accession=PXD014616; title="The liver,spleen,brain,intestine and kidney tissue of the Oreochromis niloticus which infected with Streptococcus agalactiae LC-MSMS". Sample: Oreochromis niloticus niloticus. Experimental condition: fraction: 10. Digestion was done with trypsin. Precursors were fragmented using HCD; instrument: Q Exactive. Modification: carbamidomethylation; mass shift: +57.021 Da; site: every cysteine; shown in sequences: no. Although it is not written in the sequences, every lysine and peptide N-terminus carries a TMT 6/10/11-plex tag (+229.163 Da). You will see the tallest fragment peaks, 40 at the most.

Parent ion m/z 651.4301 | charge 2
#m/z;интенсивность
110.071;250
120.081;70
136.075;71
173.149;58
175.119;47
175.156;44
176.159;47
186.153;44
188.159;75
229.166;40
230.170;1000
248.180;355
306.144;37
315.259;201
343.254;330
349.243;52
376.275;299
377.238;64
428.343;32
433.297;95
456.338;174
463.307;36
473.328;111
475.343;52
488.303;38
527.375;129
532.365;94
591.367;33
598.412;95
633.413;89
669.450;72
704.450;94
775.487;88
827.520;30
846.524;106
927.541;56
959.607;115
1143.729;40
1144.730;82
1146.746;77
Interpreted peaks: 376.275 is y1 | 475.343 is y2 | 532.365 is y3 | 633.413 is y4 | 704.450 is y5 | 775.487 is y6 | 846.524 is y7 | 959.607 is y8 | 343.254 is b1 | 456.338 is b2 | 527.375 is b3 | 598.412 is b4 | 669.450 is b5 | 827.520 is b7 | 315.259 is a1 | 428.343 is a2 | 230.170 is tag ion
Best candidate: IIAAATGVK
Match probability: 99%
Modified residues: only the fixed ones; Error: -2.1 ppm; Matched intensity: 62%; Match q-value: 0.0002; Residues the ladder does not order: none